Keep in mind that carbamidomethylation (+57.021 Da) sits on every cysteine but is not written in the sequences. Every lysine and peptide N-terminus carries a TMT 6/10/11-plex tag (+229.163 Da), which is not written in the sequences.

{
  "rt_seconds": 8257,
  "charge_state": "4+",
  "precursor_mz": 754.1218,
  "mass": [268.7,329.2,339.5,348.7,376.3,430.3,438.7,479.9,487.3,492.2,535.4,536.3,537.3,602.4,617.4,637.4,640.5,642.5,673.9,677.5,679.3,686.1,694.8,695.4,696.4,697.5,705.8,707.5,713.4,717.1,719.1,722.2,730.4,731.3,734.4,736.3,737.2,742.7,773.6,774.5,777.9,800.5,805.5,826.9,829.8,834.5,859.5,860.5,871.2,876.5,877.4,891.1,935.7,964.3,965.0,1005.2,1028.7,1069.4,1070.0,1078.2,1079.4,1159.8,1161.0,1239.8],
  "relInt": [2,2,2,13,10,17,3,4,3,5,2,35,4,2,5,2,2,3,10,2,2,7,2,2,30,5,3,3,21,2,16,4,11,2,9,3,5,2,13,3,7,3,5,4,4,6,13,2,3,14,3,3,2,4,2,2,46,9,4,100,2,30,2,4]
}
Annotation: y1 +K = 376.3, y2 +C = 536.3, y2²⁺ = 268.7, y3 +C = 696.4, y3²⁺ = 348.7, y4 +Y = 859.5, y4²⁺ = 430.3, y5²⁺ +V = 479.9, y10²⁺ = 734.4, y11²⁺ +S = 777.9, y12²⁺ +L = 834.5, y13²⁺ +L = 891.1, y16³⁺ +PIM[Oxidation] = 713.4, b4 = 677.5, b5 +Q = 805.5, b6 +A = 876.5, b10²⁺ = 673.9, b11²⁺ +L = 730.4, b14²⁺ +SGH = 871.2, b15²⁺ +E = 935.7, b17²⁺ +GE = 1028.7, b18²⁺ +V = 1078.2, b19²⁺ +Y = 1159.8, b20²⁺ +C = 1239.8, y3-NH3 = 679.3, y2 M+1 = 537.3, y3 M+1 = 697.5, y4 M+1 = 860.5, b6 M+1 = 877.4
Proposed sequence: CSSLQAPIM[Oxidation]LLSGHEGEVYCCK
Reliability: confident, 99%
Error: -0.1 ppm
Intensity explained: 75%
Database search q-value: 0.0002
Precursor neutral mass: 3012.458 Da
Residues the ladder does not order: C1-L4, P7-M9, G13-H14, G16-E17

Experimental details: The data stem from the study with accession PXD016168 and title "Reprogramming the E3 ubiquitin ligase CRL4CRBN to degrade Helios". The sample under study is from Homo sapiens. Sample conditions: run type: fraction series; strain: Jurkat; material: cells; health: T-cell acute lymphoblastic leukemia cell line; time: 4 hours; tmt channels: vehicle (DMSO) x3, ALV1 1 µM, ALV2 1 µM; fraction: 23. Proteins were proteolysed with trypsin. How were the spectra acquired? On Orbitrap Fusion Lumos, using CID. Fragment masses are of low resolution, good to about 0.5 m/z.